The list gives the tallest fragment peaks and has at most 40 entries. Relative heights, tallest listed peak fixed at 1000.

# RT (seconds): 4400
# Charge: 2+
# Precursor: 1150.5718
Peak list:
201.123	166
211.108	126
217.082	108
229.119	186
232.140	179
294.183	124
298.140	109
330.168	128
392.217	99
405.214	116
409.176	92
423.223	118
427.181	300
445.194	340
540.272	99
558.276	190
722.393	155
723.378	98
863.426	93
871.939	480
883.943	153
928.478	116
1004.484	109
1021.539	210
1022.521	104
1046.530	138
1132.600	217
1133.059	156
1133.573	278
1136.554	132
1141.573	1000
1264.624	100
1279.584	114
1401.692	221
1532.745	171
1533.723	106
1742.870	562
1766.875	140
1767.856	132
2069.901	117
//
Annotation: y2 +FK = 294.18 | y3 +E = 423.22 | y6 +NGK = 722.39 | y8 +WL = 1021.54 | y9 +D = 1136.55 | y10 +Q = 1264.62 | y11 +H = 1401.69 | y12 +M = 1532.75 | y14 +PI = 1742.87 | y14(2+) = 871.94 | y15(2+) +L = 928.48 | b2 +(+42.01)-SV = 229.12 | b4 +SE = 445.19 | b5 +L = 558.28 | b11 = 1279.58 | y3-H2O = 405.21 | y14-NH3(2+) = 863.43 | b2-H2O = 211.11 | b3-H2O = 298.14 | b4-H2O = 427.18 | b5-H2O = 540.27 | a2 = 201.12 | parent-H2O(2+) = 1141.57 | int SE = 217.08 | int SEL = 330.17
Candidate: (+42.01)-SVSELPIMHQDWLNGKEFK (0.85); alternatively another sequence or form (0.15)
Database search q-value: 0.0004
Observed mass: 2299.129 Da
Order not shown by the fragments: S1-V2, S3-E4, P6-I7, W12-L13, N14-K16, F18-K19

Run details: In terms of species, the sample is from Mus musculus. enzyme=trypsin. Instrument used: Q Exactive HF. Fragmentation used: HCD.